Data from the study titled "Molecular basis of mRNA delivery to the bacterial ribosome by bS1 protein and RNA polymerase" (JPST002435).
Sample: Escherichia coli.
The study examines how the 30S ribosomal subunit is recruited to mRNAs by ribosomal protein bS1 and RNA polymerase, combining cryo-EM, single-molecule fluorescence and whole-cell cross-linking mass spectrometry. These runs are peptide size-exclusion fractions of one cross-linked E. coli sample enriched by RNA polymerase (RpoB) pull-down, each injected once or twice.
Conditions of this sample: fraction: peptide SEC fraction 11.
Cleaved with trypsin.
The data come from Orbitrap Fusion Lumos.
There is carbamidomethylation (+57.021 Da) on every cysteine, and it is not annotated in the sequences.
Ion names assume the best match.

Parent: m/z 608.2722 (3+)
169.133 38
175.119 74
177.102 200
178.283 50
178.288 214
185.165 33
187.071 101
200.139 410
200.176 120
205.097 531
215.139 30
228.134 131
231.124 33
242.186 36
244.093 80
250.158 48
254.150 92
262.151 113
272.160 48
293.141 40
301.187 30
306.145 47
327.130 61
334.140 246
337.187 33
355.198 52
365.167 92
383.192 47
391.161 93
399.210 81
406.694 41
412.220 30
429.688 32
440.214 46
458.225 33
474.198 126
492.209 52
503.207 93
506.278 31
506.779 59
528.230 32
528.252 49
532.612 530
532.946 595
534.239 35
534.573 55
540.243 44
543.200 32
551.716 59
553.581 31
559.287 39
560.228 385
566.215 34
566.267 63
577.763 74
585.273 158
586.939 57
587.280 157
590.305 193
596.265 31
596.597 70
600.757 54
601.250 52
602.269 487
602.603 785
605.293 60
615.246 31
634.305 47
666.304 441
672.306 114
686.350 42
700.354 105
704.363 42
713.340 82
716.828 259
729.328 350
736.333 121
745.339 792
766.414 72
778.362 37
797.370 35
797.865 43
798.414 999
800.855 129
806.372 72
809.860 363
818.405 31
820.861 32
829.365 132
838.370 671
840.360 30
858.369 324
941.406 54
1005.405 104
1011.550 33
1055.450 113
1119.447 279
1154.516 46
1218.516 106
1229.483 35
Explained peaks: 175.12: y1, 177.10: a2, 187.07: internal GE, 205.10: b2, 215.14: internal TI, 244.09: internal GEG, 254.15: internal GTI-H2O, 262.15: y2, 272.16: internal GTI, 293.14: y5 2+, 306.15: a3, 334.14: b3, 365.17: y7 2+, 391.16: b4, 399.21: y3, 429.69: y8 2+, 474.20: b5-H2O, 492.21: b5, 503.21: y9 2+, 528.23: y10-CH4SO 2+, 528.25: y4, 540.24: y15 3+, 551.72: y10-NH3 2+, 560.23: y10 2+, 585.27: y5, 586.94: precursor-CH4SO 3+, 587.28: b6-H2O, 600.76: y11-H2O 2+, 601.25: y11-NH3 2+, 602.27: precursor-H2O 3+, 602.60: precursor-NH3 3+, 605.29: b6, 634.31: y12-CH4SO 2+, 666.30: y12 2+, 672.31: y6, 686.35: b7-H2O, 704.36: b7, 713.34: y14-CH4SO 2+, 716.83: y13 2+, 729.33: y7, 736.33: y14-H2O 2+, 745.34: y14 2+, 800.86: y15-H2O 2+, 806.37: y16-CH4SO 2+, 809.86: y15 2+, 818.41: b8, 829.37: y16-H2O 2+, 838.37: y16 2+, 840.36: y8-H2O, 858.37: y8, 941.41: y9-CH4SO, 1005.41: y9, 1055.45: y10-CH4SO, 1119.45: y10, 1154.52: y11-CH4SO, 1218.52: y11
Putative peptide: FGEGTIVNM(ox)EGSGEHSR [firm]
Elemental formula: C74H115N23O29S
Calculated mass: 1821.7952 Da
Precursor error: -0.2 ppm
Backbone bonds with an ion: 16 of 16
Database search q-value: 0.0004
Source protein: DNA helicase II (uvrD, P03018)
Protein positions: 681-697
Precursor neutral mass: 1821.795 Da
Residues whose order the peaks leave open: none